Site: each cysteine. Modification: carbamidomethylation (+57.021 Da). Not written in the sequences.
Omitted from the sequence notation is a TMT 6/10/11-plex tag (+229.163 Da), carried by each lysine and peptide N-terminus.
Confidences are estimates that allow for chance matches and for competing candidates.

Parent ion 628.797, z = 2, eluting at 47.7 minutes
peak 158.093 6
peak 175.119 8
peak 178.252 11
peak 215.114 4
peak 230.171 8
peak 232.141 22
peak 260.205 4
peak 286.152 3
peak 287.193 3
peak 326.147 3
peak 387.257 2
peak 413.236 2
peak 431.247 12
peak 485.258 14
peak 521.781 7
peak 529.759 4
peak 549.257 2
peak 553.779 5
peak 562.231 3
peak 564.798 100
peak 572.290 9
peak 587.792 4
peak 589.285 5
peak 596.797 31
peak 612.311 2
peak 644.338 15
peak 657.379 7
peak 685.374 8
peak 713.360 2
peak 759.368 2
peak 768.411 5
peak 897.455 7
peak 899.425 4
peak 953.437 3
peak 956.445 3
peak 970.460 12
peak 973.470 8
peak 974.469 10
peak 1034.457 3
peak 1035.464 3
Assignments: [(175.119, "y1"), (232.141, "y2"), (287.193, "b1"), (549.257, "b3"), (158.093, "y1-NH3"), (215.114, "y2-NH3"), (644.338, "y6-CH4SO"), (759.368, "y7-CH4SO"), (485.258, "b3-CH4SO"), (572.290, "b4-CH4SO"), (685.374, "b5-CH4SO"), (596.797, "p-CH4SO(2+)"), (230.171, "cleaved tag")]
First choice: GM[+15.9949]DSLM[+15.9949]EGR - 90%
Modified residues: oxidation on M2 and oxidation on M6
Formula: C46[13C]4H86N13[15N]O19S2
Cleavages seen: 4 of 8
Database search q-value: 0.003
From protein: ABC transporter related (Dhaf_2246, B8FSR6)
Protein positions: 589-597
Species: Desulfitobacterium hafniense
Observed mass: 1255.579 Da

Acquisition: Origin (species): Desulfitobacterium hafniense DCB-2. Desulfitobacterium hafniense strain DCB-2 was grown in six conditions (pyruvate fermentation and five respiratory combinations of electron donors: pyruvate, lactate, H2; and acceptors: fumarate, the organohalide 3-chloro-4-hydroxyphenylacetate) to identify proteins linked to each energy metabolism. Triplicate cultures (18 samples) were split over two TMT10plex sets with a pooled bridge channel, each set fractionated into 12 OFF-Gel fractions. Sample details: strain: DCB-2; material: cells; extract: OFF-Gel peptide fraction; fraction: 01. Enzymatic digestion was performed using trypsin. Fragmentation by HCD; spectra measured on Orbitrap Fusion Lumos.